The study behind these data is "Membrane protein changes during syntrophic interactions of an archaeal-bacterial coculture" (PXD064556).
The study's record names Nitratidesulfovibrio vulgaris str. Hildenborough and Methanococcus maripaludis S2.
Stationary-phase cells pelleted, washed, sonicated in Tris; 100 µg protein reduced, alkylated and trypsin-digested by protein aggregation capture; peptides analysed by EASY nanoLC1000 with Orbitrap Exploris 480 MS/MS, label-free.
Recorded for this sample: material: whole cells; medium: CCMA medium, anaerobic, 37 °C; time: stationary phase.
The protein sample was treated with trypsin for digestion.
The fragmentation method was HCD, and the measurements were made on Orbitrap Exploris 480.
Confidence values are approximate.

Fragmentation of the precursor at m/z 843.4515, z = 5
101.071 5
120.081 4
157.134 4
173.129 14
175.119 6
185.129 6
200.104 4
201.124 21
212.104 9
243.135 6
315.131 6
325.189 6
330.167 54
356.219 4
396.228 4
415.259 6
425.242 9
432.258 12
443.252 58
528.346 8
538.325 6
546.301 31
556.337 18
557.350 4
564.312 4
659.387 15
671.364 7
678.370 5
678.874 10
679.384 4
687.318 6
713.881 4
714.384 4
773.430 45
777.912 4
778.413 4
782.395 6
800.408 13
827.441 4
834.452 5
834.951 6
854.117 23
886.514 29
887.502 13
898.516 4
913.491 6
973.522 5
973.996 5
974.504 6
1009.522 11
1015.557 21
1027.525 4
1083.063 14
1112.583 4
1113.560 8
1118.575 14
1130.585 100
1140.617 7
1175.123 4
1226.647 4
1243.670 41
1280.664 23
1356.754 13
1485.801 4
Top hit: ALVM(ox)KPIETQLDAQVPNLAFAEENIAIKDDLMGRDSLK
Probability: 90%
Calculated mass: 4212.1810 Da; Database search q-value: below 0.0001; Source protein: Pyruvate:ferredoxin oxidoreductase (poR, Q726T1); Precursor neutral mass: 4212.221 Da; Order not shown by the fragments: A1-L2, V3-E8, T9-Q10, L11-D12, P16-N17, E22-K38
Ion assignments: 973.996 y(17)++, 1009.522 y(18)++ +A, 1083.063 y(19)++ +F, 1118.575 y(20)++ +A, 1175.123 y(21)++ +L, 1280.664 y(23)++ +PN, 854.117 y(23)+++, 185.129 b(2) +AL, 898.516 b(8), 564.312 b(10)++ +TQ, 678.370 b(12)++ +LD, 713.881 b(13)++ +A, 777.912 b(14)++ +Q, 827.441 b(15)++ +V, 157.134 a(2), 101.071 immonium Q, 120.081 immonium F, 714.384 b(13)++ M+1, 778.413 b(14)++ M+1, 974.504 y(17)++ M+1
Another precursor seems to contribute: SLELIDELNINGTVR, charge 2, m/z 843.46; its peaks: 175.119 y(1), 201.124 b(2), 330.167 b(3), 432.258 y(4), 443.252 b(4), 546.301 y(5), 556.337 b(5), 659.387 y(6), 671.364 b(6), 773.430 y(7), 800.408 b(7), 886.514 y(8), 913.491 b(8), 1015.557 y(9), 1130.585 y(10), 1140.617 b(10), 1243.670 y(11), 1356.754 y(12), 1485.801 y(13)